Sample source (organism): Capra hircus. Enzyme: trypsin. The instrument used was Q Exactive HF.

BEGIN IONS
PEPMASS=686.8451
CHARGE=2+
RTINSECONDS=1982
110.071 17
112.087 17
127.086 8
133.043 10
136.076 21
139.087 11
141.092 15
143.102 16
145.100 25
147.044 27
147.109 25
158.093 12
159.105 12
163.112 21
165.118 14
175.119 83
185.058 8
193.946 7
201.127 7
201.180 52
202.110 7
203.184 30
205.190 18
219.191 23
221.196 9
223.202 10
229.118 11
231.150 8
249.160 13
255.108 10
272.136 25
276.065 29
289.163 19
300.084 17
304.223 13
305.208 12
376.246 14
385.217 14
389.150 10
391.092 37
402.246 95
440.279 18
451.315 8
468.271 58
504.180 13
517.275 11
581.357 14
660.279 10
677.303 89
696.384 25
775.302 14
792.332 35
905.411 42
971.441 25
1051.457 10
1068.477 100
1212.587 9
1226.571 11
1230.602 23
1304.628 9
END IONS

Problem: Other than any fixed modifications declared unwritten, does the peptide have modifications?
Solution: Yes, list an iTRAQ 8-plex tag on the N-terminus and carbamidomethylation on C4.

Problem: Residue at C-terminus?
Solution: It is arginine (R).

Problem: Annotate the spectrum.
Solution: 112.087 is Imm-R-NH3, 133.043 is Imm-C(cam), 136.076 is Imm-Y, 158.093 is y1-NH3, 175.119 is y1, 229.118 is internal-ID, 272.136 is y2-NH3, 276.065 is internal-DC[Carbamidomethyl], 289.163 is y2, 385.217 is y3-NH3, 389.150 is internal-IDC[Carbamidomethyl], 391.092 is internal-DC[Carbamidomethyl]D, 402.246 is y3, 440.279 is a1, 468.271 is b1, 517.275 is y4, 581.357 is b2, 660.279 is y5-NH3, 677.303 is y5, 696.384 is b3, 775.302 is y6-NH3, 792.332 is y6, 905.411 is y7, 971.441 is b5

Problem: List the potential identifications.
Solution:
1. [iTRAQ8plex]-YIDC[Carbamidomethyl]DLNR, 99%

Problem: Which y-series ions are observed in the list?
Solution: y1, y2, y3, y4, y5, y6 and y7.

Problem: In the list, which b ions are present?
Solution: b1, b2, b3 and b5.

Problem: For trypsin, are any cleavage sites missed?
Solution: No missed sites.

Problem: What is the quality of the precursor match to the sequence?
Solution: Since the calculated m/z is 686.8453, the error works out to -0.2 ppm.